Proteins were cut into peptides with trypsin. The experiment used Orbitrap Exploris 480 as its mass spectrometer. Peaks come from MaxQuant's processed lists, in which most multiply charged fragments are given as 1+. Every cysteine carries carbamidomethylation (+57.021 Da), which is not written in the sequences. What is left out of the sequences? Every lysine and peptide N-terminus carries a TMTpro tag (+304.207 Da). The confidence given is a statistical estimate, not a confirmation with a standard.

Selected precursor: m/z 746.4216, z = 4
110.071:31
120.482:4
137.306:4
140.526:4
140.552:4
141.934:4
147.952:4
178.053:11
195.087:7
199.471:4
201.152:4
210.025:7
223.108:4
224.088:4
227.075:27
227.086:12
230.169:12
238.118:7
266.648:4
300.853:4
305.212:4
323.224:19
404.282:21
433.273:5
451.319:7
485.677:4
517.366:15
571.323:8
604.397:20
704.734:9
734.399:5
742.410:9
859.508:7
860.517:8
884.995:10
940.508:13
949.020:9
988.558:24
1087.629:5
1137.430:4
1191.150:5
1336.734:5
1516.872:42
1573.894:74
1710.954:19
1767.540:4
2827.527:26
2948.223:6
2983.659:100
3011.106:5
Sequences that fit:
1. VLSPSAEVQGHGPGQEVLQTGKR [high]
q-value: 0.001
Marked peaks: imm H at 110.071 | intact tag at 305.212 | b(1) at 404.282 | b(2) at 517.366 | b(3) at 604.397 | b(7) at 988.558 | b(8) at 1087.629 | y(11) at 1516.872 | y(12) at 1573.894 | y(13) at 1710.954